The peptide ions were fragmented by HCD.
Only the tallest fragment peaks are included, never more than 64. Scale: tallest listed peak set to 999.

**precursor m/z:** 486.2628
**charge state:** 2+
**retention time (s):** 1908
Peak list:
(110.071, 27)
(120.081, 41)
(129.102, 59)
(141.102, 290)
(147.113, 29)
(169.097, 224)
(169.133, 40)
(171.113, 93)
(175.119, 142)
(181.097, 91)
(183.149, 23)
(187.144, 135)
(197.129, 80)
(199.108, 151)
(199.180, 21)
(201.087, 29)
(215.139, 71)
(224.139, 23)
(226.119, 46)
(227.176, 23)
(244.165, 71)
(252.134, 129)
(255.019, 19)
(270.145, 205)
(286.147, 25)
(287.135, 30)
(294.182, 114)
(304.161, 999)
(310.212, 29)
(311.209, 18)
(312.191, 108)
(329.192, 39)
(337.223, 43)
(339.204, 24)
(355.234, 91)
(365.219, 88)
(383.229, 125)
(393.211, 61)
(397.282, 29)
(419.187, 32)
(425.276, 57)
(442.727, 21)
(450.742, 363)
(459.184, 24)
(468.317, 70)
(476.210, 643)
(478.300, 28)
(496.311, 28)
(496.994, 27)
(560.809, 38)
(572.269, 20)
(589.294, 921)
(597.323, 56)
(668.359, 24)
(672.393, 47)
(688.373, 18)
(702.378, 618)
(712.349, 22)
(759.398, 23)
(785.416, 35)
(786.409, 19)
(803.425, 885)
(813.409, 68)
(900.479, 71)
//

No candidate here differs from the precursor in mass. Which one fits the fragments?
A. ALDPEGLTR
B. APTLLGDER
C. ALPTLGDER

Best fit: B

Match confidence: 99%
Annotated peaks:
175.12: y1
304.16: y2
419.19: y3
476.21: y4
589.29: y5
702.38: y6
803.43: y7
900.48: y8
450.74: y8^2
169.10: b2
270.15: b3
383.23: b4
496.31: b5
668.36: b7
287.14: y2-17
459.18: y4-17
572.27: y5-17
785.42: y7-18
393.21: y7-18^2
252.13: b3-18
365.22: b4-18
478.30: b5-18
141.10: a2
355.23: a4
468.32: a5
171.11: int LG
181.10: int PT-18
187.14: int TL-28
197.13: int TL-18
199.11: int PT
199.18: int LL-28
215.14: int TL
227.18: int LL
294.18: int PTL-18
312.19: int PTL
425.28: int PTLL
597.32: int PTLLGD